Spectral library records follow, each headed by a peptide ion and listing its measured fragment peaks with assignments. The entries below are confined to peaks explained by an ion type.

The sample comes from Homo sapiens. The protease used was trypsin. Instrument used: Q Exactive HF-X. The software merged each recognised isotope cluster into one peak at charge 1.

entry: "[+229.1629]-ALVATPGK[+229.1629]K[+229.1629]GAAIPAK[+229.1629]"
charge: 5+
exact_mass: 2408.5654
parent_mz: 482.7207
x: [141.103, 169.098, 230.171, 273.213, 301.208, 376.277, 414.292, 447.314, 485.364, 513.362, 544.367, 584.399, 685.447, 869.598, 913.596, 997.657, 1593.048, 1611.057, 1654.103, 1664.086, 1682.097, 1725.140, 1735.124, 1753.132, 1838.225, 1866.219]
ab: [8.4, 4.2, 100.0, 4.1, 16.7, 55.7, 30.7, 57.6, 4.8, 36.0, 42.9, 28.8, 6.2, 4.5, 7.5, 15.3, 4.8, 7.0, 28.8, 9.5, 65.8, 78.3, 3.8, 73.0, 18.5, 9.2]
ann: ["PA-CO internal", "PA internal", "intact tag", "a1", "b1", "y1", "b2", "y2", "a3", "b3", "y3", "b4", "b5", "PGK[+229.1629]K[+229.1629] internal", "y12^2", "PGK[+229.1629]K[+229.1629]GA internal", "b10-H2O", "b10", "a11", "b11-H2O", "b11", "y11", "b12-H2O", "b12", "a13", "b13"]
How sure: 99%

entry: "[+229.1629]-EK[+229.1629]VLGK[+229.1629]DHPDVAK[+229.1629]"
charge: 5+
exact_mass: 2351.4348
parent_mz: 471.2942
x: [110.071, 185.093, 213.087, 230.171, 312.156, 376.277, 439.259, 447.314, 546.382, 661.410, 688.477, 716.471, 758.462, 787.546, 815.541, 928.624, 1457.933, 1566.996, 1576.982, 1594.992, 1789.062, 1807.072]
ab: [12.3, 6.3, 18.0, 16.0, 3.1, 15.3, 1.6, 29.6, 16.9, 15.0, 1.9, 2.5, 6.1, 2.4, 3.7, 1.8, 100.0, 25.2, 3.7, 37.1, 2.1, 21.7]
ann: ["immonium H", "PD-CO internal", "PD internal", "intact tag", "PDV internal", "y1", "y6-H2O^2", "y2", "y3", "y4", "a2", "b2", "y5", "a3", "b3", "b4", "b7", "a8", "b8-H2O", "b8", "b10-H2O", "b10"]
How sure: 99%